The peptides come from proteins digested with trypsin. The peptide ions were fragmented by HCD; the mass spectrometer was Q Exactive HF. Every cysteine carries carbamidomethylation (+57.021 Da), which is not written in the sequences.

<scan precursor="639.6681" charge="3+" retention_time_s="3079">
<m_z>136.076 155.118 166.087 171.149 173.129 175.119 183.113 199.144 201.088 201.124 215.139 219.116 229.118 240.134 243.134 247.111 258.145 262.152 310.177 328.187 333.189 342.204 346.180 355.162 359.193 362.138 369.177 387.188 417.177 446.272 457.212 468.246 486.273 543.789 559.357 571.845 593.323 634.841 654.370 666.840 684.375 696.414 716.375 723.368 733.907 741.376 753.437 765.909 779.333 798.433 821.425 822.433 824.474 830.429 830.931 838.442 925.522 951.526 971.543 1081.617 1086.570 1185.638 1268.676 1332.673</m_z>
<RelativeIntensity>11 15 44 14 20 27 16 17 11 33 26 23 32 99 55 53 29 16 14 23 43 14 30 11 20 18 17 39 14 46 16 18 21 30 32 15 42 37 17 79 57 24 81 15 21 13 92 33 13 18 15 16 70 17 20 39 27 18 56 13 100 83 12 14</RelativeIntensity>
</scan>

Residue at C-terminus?
Arginine, R.

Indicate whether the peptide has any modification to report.
Modified: yes (oxidation on M7).

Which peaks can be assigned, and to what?
171.149 internal-VV-CO, 173.129 internal-SI-CO, 175.119 y(1)+, 183.113 internal-SI-H2O, 199.144 internal-VV, 201.124 internal-SI, 215.139 internal-IE-CO, 219.116 internal-VM[Oxidation]-CO, 229.118 internal-EV, 240.134 b(3)-H2O+, 243.134 internal-IE, 247.111 internal-VM[Oxidation], 258.145 b(3)+, 262.152 y(2)+, 310.177 internal-EVV-H2O, 328.187 internal-EVV, 333.189 y(3)+, 342.204 internal-IEV, 346.180 internal-VVM[Oxidation], 359.193 a(4)+, 362.138 internal-M[Oxidation]VD, 369.177 b(4)-H2O+, 387.188 b(4)+, 446.272 y(4)+, 468.246 b(5)-H2O+, 486.273 y(9)++, 543.789 y(10)++, 559.357 y(5)+, 593.323 y(11)++, 634.841 y(12)-CH4SO++, 666.840 y(12)++, 684.375 y(13)-CH4SO++, 696.414 y(6)+, 716.375 y(13)++, 733.907 y(14)-CH4SO++, 753.437 y(7)+, 765.909 y(14)++, 798.433 y(15)-CH4SO++, 821.425 y(15)-H2O++, 824.474 y(8)+, 830.429 y(15)++, 830.931 y(15)++ 13C, 971.543 y(9)+, 1086.570 y(10)+, 1185.638 y(11)+, 1268.676 y(12)-CH4SO+, 1332.673 y(12)+

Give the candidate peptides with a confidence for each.
- GSIEVVM[Oxidation]VDFAGHILASR - 99%

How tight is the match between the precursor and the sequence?
The theoretical m/z is 639.6681, which gives an error of -0.1 ppm.